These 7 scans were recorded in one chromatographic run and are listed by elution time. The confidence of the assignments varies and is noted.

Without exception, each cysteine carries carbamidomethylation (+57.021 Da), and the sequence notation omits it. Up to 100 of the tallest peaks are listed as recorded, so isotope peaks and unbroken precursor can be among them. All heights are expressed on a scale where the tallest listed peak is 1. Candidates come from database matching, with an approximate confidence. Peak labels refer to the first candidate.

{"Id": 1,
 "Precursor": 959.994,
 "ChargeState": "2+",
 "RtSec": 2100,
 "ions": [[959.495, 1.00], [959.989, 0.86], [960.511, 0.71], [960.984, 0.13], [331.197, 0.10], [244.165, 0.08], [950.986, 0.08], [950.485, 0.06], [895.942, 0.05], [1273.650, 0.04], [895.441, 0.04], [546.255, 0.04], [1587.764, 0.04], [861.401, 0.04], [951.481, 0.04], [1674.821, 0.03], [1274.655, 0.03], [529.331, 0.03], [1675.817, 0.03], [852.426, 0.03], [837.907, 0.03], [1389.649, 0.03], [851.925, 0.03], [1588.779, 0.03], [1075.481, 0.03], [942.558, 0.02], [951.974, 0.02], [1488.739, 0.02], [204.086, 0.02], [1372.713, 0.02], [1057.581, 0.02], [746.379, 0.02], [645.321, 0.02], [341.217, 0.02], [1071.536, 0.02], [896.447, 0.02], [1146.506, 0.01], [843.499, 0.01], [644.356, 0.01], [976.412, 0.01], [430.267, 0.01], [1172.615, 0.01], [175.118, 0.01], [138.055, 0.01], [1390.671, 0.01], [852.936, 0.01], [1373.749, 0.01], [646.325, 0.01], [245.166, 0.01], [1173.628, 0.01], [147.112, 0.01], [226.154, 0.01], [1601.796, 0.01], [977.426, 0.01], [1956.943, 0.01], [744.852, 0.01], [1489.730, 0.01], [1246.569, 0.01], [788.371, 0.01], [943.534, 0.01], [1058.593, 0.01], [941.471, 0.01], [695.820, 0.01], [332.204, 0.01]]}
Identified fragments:
147.112 y1 +K
244.165 y2 +P
331.197 y3 +S
430.267 y4 +V
529.331 y5 +V
644.356 y6 +D
843.499 y8 +AK
942.558 y9 +V
1057.581 y10 +D
1172.615 y11 +D
1273.650 y12 +T
1372.713 y13 +V
1601.796 y16 +GGD
851.925 y17++ +T
895.441 y18++ +S
546.255 b6
645.321 b7 +V
746.379 b8 +T
861.401 b9 +D
976.412 b10 +D
1075.481 b11 +V
1146.506 b12 +A
1389.649 b14 +KD
1488.739 b15 +V
744.852 b15++
1587.764 b16 +V
1674.821 b17 +S
837.907 b17++
226.154 y2-H2O
950.485 p-H2O++
950.986 p-NH3++
245.166 y2 iso1
646.325 b7 iso1
852.426 y17++ iso1
895.942 y18++ iso1
896.447 y18++ iso2
951.481 p-NH3++ iso1
951.974 p-NH3++ iso2
1058.593 y10 iso1
1173.628 y11 iso1
1274.655 y12 iso1
1489.730 b15 iso1
1588.779 b16 iso1
1675.817 b17 iso1
ID: KSTGGDVTDDVAKDVVSPK picked at isotope +1
Match confidence: 0.99
Calculated monoisotopic mass: 1916.9691 Da; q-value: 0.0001; Protein: Uncharacterized protein (100116369, A0A7M7LLB1); Residues: 109-127

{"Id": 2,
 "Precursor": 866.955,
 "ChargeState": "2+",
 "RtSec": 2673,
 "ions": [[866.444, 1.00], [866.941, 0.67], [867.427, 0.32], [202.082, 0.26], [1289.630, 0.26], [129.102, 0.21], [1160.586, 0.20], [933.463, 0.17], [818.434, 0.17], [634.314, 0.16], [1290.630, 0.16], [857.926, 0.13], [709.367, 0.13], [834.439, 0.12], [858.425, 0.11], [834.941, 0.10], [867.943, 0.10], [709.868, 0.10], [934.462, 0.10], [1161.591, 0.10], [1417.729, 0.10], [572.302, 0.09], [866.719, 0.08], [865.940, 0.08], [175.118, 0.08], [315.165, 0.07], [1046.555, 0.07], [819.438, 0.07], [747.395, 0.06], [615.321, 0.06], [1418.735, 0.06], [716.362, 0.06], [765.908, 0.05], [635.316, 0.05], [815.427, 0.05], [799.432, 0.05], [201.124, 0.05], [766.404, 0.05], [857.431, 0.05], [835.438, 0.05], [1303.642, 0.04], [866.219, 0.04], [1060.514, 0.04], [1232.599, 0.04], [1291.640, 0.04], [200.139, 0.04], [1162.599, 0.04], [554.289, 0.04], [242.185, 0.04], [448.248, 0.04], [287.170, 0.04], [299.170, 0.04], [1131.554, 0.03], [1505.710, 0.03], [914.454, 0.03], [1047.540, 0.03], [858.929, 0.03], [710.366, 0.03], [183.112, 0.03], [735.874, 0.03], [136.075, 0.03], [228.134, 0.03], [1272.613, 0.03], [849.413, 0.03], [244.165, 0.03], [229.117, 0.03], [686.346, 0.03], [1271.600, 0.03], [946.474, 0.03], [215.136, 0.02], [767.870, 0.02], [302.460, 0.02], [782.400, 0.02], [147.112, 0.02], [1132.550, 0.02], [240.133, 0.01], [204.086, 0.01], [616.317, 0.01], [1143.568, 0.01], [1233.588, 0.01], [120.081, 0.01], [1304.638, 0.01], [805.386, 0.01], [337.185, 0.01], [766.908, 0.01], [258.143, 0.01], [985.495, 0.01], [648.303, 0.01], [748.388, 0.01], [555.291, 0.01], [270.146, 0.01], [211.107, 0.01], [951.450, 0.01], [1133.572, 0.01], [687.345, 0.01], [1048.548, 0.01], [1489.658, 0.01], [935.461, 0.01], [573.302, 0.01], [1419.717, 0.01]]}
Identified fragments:
175.118 y1 +R
448.248 y4 +SSV
634.314 y6 +GE
747.395 y7 +I
818.434 y8 +A
933.463 y9 +D
1046.555 y10 +L
1160.586 y11 +N
1289.630 y12 +E
1417.729 y13 +K
709.367 y13++
765.908 y14++ +I
202.082 b2 +SN
315.165 b3 +I
572.302 b5 +KE
686.346 b6 +N
799.432 b7 +L
914.454 b8 +D
985.495 b9 +A
1143.568 y11-NH3
1272.613 y12-NH3
554.289 b5-H2O
782.400 b7-NH3
287.170 a3
857.431 p-H2O++
857.926 p-NH3++
866.444 p++
200.139 internal NI-CO
201.124 internal LD-CO
228.134 internal NI
229.117 internal LD
240.133 internal KE-H2O
242.185 internal IK
258.143 internal KE
555.291 b5-H2O iso1
573.302 b5 iso1
635.316 y6 iso1
687.345 b6 iso1
709.868 y13++ iso1
710.366 y13++ iso2
766.404 y14++ iso1
766.908 y14++ iso2
819.438 y8 iso1
858.425 p-NH3++ iso1
858.929 p-NH3++ iso2
866.941 p++ iso1
934.462 y9 iso1
935.461 y9 iso2
1161.591 y11 iso1
1162.599 y11 iso2
1290.630 y12 iso1
1291.640 y12 iso2
1418.735 y13 iso1
ID: SNIKENLDAIGESSVR picked at isotope +1
Match confidence: 0.99
Calculated monoisotopic mass: 1730.8799 Da; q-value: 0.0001; Protein: Peptidase M13 N-terminal domain-containing protein (A0A7M7QV88); Residues: 411-426

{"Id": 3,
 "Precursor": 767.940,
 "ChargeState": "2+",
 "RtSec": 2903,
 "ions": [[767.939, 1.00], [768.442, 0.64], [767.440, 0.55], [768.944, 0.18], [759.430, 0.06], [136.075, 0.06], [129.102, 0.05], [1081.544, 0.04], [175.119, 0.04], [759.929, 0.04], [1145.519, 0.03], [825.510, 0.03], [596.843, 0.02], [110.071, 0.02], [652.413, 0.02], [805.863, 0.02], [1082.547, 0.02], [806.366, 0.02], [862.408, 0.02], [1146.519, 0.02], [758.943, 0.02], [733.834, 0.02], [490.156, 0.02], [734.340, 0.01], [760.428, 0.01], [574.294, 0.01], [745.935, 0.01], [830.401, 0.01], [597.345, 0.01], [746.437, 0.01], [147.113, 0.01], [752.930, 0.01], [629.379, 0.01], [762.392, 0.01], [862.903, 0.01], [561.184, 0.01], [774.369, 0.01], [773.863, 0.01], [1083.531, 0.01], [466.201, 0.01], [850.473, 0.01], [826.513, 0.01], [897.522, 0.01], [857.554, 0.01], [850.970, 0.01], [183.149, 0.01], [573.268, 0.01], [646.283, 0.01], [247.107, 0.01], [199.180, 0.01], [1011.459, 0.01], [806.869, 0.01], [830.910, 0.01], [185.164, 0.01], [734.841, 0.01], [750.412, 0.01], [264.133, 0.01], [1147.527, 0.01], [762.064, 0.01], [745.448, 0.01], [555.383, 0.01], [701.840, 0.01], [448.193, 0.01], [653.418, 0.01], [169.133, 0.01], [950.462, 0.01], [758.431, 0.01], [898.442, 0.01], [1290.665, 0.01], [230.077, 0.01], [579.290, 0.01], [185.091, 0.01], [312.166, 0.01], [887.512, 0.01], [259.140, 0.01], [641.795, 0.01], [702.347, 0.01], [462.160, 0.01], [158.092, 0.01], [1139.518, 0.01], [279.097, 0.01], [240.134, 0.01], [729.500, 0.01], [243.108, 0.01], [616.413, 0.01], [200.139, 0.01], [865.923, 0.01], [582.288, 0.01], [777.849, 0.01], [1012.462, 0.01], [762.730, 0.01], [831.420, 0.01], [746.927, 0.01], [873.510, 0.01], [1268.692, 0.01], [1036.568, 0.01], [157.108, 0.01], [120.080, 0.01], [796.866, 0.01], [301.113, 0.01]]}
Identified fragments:
175.119 y1 +R
745.448 y7
873.510 y8 +Q
1036.568 y9 +Y
596.843 y10++ +R
157.108 y1-H2O
158.092 y1-NH3
259.140 y2-NH3
1290.665 y11-NH3
199.180 a2
758.431 p-H2O++
758.943 p-NH3++
767.440 p++
136.075 immonium Y
597.345 y10++ iso1
767.939 p++ iso1
768.442 p++ iso2
768.944 p++ iso3
ID: LIDRYQSGVLLTR picked at isotope +1
Match confidence: 0.90
Calculated monoisotopic mass: 1532.8675 Da; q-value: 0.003

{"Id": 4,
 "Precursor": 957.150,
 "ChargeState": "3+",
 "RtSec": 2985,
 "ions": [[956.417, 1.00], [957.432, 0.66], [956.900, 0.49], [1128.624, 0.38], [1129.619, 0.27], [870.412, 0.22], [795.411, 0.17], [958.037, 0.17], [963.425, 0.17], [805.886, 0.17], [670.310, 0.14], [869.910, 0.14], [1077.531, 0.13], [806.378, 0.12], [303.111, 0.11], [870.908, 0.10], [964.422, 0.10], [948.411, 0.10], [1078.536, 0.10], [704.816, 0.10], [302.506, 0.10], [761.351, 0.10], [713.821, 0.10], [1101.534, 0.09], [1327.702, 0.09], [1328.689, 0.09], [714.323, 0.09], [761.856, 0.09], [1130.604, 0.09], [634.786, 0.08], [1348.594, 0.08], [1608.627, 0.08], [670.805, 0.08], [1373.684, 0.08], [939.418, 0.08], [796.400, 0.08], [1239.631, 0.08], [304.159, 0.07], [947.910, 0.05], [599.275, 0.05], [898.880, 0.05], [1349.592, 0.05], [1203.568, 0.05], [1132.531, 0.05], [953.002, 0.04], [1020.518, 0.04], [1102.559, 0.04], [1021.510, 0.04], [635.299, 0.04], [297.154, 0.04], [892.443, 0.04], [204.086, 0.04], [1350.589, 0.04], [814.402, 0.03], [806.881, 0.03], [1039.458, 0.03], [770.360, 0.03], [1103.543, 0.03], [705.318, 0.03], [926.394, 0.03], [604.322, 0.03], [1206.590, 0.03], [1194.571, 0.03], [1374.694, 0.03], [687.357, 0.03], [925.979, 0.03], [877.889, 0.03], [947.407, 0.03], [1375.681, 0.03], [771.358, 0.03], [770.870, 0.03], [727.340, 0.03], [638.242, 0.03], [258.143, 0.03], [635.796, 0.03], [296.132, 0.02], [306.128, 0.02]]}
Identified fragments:
604.322 y5
1128.624 y11
1328.689 y13 +AQ[Deamidated]
953.002 y19++
963.425 b8
599.275 b10++ +PH
634.786 b11++ +A
670.310 b12++ +A
713.821 b13++ +S
770.360 b14++ +L
805.886 b15++ +A
870.412 b16++ +Q[Deamidated]
1132.531 b22++
1239.631 y12-H2O
704.816 b13-H2O++
761.351 b14-H2O++
258.143 internal SGL
670.805 b12++ iso1
705.318 b13-H2O++ iso1
714.323 b13++ iso1
761.856 b14-H2O++ iso1
870.908 b16++ iso1
964.422 b8 iso1
1129.619 y11 iso1
ID: EANRNNTYPHAASLAQ[Deamidated]PSGLAVSQELK picked at isotope +2
Match confidence: 0.80
Runners-up: EANRNNTYPHAASLAQPSGLAVSQELK picked at isotope +3 [0.10]
Protein: Thioredoxin domain-containing protein (A0A7M7LMU8); Residues: 474-500

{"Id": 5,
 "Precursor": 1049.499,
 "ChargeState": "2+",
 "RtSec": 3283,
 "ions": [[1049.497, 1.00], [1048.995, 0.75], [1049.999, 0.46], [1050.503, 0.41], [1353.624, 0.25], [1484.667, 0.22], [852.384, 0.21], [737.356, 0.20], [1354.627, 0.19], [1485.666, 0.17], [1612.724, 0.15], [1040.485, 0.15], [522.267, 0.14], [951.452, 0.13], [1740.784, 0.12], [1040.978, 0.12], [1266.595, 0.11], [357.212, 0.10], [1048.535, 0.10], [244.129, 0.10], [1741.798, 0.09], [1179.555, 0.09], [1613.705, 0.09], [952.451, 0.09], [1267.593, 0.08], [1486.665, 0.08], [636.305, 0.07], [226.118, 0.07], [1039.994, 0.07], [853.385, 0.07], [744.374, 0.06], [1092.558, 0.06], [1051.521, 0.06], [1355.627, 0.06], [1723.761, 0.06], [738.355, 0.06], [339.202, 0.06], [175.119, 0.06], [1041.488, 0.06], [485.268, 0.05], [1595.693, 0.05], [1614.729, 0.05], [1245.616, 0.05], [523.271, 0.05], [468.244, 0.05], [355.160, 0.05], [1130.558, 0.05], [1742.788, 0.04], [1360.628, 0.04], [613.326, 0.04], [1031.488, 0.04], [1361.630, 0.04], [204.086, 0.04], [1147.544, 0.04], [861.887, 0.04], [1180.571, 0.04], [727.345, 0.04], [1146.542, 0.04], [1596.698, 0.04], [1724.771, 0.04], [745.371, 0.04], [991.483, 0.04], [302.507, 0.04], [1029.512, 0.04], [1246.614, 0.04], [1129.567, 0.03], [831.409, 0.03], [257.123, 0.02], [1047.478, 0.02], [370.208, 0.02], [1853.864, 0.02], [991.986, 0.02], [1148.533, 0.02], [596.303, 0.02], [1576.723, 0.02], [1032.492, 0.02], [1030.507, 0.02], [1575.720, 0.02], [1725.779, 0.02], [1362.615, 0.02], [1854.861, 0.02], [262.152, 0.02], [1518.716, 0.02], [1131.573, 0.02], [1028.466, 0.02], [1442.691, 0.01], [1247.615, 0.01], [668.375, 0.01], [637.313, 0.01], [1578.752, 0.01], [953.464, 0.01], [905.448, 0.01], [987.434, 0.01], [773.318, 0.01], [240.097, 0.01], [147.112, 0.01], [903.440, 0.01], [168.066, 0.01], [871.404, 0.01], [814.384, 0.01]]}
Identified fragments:
175.119 y1 +R
262.152 y2 +S
522.267 y4 +PY
636.305 y5 +N
737.356 y6 +T
852.384 y7 +D
951.452 y8 +V
1179.555 y10 +EV
1266.595 y11 +S
1353.624 y12 +S
1484.667 y13 +M
1612.724 y14 +Q
1740.784 y15 +Q
1853.864 y16 +I
991.483 y17++ +K
244.129 b2 +DK
357.212 b3 +I
485.268 b4 +Q
613.326 b5 +Q
744.374 b6 +M
831.409 b7 +S
1047.478 b9 +SE
1146.542 b10 +V
1245.616 b11 +V
1360.628 b12 +D
1575.720 b14 +TN
1595.693 y14-NH3
1723.761 y15-NH3
861.887 y15-H2O++
226.118 b2-H2O
339.202 b3-H2O
468.244 b4-NH3
596.303 b5-NH3
727.345 b6-NH3
814.384 b7-NH3
1039.994 p-H2O++
1040.485 p-NH3++
1048.995 p++
257.123 internal QQ
370.208 internal IQQ
523.271 y4 iso1
637.313 y5 iso1
738.355 y6 iso1
745.371 b6 iso1
853.385 y7 iso1
952.451 y8 iso1
991.986 y17++ iso1
1040.978 p-NH3++ iso1
1041.488 p-NH3++ iso2
1049.497 p++ iso1
1049.999 p++ iso2
1050.503 p++ iso3
1147.544 b10 iso1
1246.614 b11 iso1
1247.615 b11 iso2
1267.593 y11 iso1
1354.627 y12 iso1
1355.627 y12 iso2
1361.630 b12 iso1
1485.666 y13 iso1
1486.665 y13 iso2
1576.723 b14 iso1
1596.698 y14-NH3 iso1
1724.771 y15-NH3 iso1
1725.779 y15-NH3 iso2
1741.798 y15 iso1
1742.788 y15 iso2
1854.861 y16 iso1
ID: DKIQQMSSEVVDTNPYSR picked at isotope +1
Match confidence: 0.99
Calculated monoisotopic mass: 2095.9844 Da; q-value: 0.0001; Protein: Ubiquitin-like modifier-activating enzyme 5 (100116228, A0A7M7IU94); Residues: 29-46

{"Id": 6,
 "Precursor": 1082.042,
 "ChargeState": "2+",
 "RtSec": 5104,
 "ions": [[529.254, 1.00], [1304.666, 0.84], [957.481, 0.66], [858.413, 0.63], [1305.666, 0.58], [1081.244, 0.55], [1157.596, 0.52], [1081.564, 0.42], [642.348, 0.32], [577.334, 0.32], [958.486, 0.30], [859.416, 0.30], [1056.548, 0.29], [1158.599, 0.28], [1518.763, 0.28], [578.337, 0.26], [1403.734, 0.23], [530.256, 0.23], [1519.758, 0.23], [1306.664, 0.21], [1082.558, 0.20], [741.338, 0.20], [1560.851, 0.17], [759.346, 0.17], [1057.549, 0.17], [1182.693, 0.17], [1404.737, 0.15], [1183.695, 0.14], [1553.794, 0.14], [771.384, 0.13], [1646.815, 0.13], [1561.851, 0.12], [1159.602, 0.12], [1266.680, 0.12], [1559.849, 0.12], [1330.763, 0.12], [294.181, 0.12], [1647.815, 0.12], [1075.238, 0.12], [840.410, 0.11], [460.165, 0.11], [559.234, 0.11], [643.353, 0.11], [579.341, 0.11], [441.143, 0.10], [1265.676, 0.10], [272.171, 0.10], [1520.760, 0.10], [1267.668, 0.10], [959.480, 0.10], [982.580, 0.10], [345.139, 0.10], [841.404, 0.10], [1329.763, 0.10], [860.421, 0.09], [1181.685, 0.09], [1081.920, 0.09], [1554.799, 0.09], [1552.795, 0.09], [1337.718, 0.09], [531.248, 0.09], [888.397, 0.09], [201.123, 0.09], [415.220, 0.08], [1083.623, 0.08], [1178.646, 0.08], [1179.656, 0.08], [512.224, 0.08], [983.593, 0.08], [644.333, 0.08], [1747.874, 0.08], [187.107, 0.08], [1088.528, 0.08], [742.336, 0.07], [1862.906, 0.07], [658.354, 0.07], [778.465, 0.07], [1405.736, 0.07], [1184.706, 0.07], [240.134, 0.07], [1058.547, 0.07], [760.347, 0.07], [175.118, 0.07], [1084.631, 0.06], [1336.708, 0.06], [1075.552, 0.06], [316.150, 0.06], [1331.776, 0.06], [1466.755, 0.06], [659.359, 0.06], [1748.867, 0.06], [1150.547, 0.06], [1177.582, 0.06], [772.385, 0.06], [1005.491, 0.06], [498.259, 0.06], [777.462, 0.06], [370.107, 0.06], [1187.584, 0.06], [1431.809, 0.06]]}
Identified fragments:
175.118 y1 +R
272.171 y2 +P
529.254 y4 +PC
642.348 y5 +I
771.384 y6 +E
957.481 y8 +VS
1056.548 y9 +V
1157.596 y10 +T
1403.734 y12 +VF
1518.763 y13 +D
1646.815 y14 +Q
1747.874 y15 +T
1862.906 y16 +D
187.107 b2 +VS
415.220 b4 +ID
644.333 b6 +TQ
759.346 b7 +D
858.413 b8 +V
1005.491 b9 +F
1304.666 b12 +TVV
512.224 y4-NH3
498.259 b5-H2O
741.338 b7-H2O
840.410 b8-H2O
1088.528 b10-H2O
1187.584 b11-H2O
201.123 internal SI
316.150 internal SID
345.139 internal DTQ
460.165 internal DTQD
530.256 y4 iso1
643.353 y5 iso1
742.336 b7-H2O iso1
760.347 b7 iso1
772.385 y6 iso1
859.416 b8 iso1
860.421 b8 iso2
958.486 y8 iso1
1057.549 y9 iso1
1058.547 y9 iso2
1158.599 y10 iso1
1159.602 y10 iso2
1305.666 b12 iso1
1306.664 b12 iso2
1404.737 y12 iso1
1405.736 y12 iso2
1519.758 y13 iso1
1520.760 y13 iso2
1647.815 y14 iso1
1748.867 y15 iso1
ID: VSIDTQDVFTVVSEIPCPR picked at isotope +1
Match confidence: 0.99
Calculated monoisotopic mass: 2161.0725 Da; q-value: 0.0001; Protein: Coatomer subunit gamma (A0A7M7PXV6); Residues: 673-691

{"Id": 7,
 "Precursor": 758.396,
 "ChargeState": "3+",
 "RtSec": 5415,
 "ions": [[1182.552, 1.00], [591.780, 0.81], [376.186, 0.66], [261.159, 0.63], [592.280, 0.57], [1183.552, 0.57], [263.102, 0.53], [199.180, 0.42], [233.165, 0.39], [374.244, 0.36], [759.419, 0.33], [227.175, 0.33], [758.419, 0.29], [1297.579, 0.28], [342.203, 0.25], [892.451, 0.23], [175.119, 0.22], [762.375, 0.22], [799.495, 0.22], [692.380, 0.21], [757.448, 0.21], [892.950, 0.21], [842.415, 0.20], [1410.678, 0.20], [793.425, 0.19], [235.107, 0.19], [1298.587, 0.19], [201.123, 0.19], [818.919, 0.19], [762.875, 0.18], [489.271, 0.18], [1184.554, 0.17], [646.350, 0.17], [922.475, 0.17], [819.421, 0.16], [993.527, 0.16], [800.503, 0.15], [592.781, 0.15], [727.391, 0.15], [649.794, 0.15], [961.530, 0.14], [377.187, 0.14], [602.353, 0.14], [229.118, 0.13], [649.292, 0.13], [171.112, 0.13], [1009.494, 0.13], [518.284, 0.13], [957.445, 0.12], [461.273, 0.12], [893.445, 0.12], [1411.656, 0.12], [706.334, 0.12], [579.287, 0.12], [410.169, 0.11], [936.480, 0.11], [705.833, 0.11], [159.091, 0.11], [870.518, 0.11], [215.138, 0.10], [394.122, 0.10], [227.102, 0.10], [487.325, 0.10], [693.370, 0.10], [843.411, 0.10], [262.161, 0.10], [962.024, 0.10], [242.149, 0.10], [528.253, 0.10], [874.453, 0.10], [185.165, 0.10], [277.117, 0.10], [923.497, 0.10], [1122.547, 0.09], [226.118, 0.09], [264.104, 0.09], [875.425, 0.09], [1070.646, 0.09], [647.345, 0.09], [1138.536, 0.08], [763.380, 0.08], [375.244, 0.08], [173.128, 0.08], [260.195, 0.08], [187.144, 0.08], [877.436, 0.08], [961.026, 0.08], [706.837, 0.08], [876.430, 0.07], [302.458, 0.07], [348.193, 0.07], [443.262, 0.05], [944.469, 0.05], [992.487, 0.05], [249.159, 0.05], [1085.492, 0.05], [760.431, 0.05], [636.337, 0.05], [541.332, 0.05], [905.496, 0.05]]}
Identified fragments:
727.391 y5
842.415 y6 +D
957.445 y7 +D
1085.492 y8 +Q
1182.552 y9 +P
591.780 y9++
1297.579 y10 +D
649.292 y10++
1410.678 y11 +L
705.833 y11++
762.375 y12++ +I
818.919 y13++ +L
892.451 y14++ +F
263.102 b2 +FD
376.186 b3 +L
489.271 b4 +I
636.337 b5 +F
235.107 a2
348.193 a3
461.273 a4
342.203 internal DLI
374.244 internal LIF
394.122 internal DDY
487.325 internal LIFL
264.104 b2 iso1
375.244 internal LIF iso1
377.187 b3 iso1
592.280 y9++ iso1
592.781 y9++ iso2
649.794 y10++ iso1
706.334 y11++ iso1
706.837 y11++ iso2
762.875 y12++ iso1
763.380 y12++ iso2
819.421 y13++ iso1
843.411 y6 iso1
892.950 y14++ iso1
893.445 y14++ iso2
1183.552 y9 iso1
1184.554 y9 iso2
1298.587 y10 iso1
ID: FDLIFLILDPQDDYFNRK picked at isotope +1
Match confidence: 0.99
Calculated monoisotopic mass: 2271.1576 Da; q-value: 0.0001; Protein: DNA replication licensing factor MCM4 (A0A7M7G9M3); Residues: 660-677

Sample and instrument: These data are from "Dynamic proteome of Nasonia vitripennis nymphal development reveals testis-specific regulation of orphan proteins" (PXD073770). Taxonomy: Nasonia vitripennis. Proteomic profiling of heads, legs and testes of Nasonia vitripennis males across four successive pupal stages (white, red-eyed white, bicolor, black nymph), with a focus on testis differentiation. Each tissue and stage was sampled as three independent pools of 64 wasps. The protein sample was treated with trypsin for digestion. The mass spectrometer used for acquisition was Q Exactive HF.